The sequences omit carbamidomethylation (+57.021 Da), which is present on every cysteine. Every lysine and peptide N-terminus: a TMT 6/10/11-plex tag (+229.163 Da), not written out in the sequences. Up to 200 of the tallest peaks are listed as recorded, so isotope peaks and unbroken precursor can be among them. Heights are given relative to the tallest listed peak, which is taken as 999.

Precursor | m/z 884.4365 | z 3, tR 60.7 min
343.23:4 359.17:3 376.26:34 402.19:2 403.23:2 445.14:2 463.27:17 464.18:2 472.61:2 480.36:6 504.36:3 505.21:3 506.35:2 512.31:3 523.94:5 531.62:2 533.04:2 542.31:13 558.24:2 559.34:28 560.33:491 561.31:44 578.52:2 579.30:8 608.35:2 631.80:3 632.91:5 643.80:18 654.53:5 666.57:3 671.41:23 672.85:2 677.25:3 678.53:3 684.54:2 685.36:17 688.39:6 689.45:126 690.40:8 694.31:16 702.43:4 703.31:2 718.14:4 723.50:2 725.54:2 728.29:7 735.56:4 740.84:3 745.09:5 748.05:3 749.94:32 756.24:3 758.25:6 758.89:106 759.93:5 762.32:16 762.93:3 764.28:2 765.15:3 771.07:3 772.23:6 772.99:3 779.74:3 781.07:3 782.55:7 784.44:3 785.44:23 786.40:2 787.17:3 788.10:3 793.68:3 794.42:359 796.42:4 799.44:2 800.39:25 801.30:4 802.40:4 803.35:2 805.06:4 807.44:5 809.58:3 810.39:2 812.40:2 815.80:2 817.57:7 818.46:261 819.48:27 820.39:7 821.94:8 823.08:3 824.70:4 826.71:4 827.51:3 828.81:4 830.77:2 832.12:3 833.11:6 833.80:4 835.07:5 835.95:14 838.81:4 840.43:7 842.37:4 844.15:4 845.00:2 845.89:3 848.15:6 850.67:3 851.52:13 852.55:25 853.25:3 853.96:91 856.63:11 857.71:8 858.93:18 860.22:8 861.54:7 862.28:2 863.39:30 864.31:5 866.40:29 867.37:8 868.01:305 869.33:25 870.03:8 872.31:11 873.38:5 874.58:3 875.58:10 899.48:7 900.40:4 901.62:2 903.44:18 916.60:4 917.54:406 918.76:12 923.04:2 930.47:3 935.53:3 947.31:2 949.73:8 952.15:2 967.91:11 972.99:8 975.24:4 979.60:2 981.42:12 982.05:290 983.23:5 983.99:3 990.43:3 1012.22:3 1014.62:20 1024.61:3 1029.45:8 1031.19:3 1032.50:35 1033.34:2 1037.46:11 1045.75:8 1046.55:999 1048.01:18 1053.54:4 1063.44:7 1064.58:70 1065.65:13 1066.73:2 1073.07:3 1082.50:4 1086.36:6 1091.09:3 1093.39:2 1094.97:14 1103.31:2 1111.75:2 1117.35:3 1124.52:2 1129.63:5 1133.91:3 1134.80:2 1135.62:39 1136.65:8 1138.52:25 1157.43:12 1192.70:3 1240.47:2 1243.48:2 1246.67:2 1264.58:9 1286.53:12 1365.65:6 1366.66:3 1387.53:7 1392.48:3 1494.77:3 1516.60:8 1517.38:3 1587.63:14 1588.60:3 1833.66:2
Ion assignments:
y1	376.26
y8-H2O++	559.34
y3	560.33
y3 iso1	561.31
y4-H2O	671.41
y4	689.45
y4 iso1	690.40
b11-H2O++	749.94
b11++	758.89
b12-H2O++	785.44
b12++	794.42
y5-H2O	800.39
y5-H2O iso1	801.30
y5	818.46
y5 iso1	819.48
b13++	868.01
y6	917.54
b15++	982.05
b16++	1046.55
y7	1064.58
y7 iso1	1065.65
y8	1135.62
y8 iso1	1136.65
b18++	1138.52
Peptide call: LHGM[+15.9949]SEEQETEAFVEEPSK (confident, 98%)
Modifications: oxidation on M4
Formula: C108[13C]8H181N25[15N]2O41S
Intensity explained: 77%
Cleavages seen: 7 of 18
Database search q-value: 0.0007
From protein: U2 snRNP-associated SURP motif-containing protein (U2SURP, O15042)
Neutral mass: 2650.288 Da
Cleavage: one end was not made by the enzyme
Order taken from the database: L1-E11, P17-S18

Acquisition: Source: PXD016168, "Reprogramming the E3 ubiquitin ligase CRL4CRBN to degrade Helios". The sample was sourced from Homo sapiens. Conditions of this sample: run type: fraction series; strain: Jurkat; material: cells; health: T-cell acute lymphoblastic leukemia cell line; time: 4 hours; tmt channels: vehicle (DMSO) x3, ALV1 1 µM, ALV2 1 µM; fraction: 6. Cleaved with trypsin. The instrument in this experiment was Orbitrap Fusion Lumos; ions were fragmented by CID. Fragment masses are of low resolution, good to about 0.5 m/z.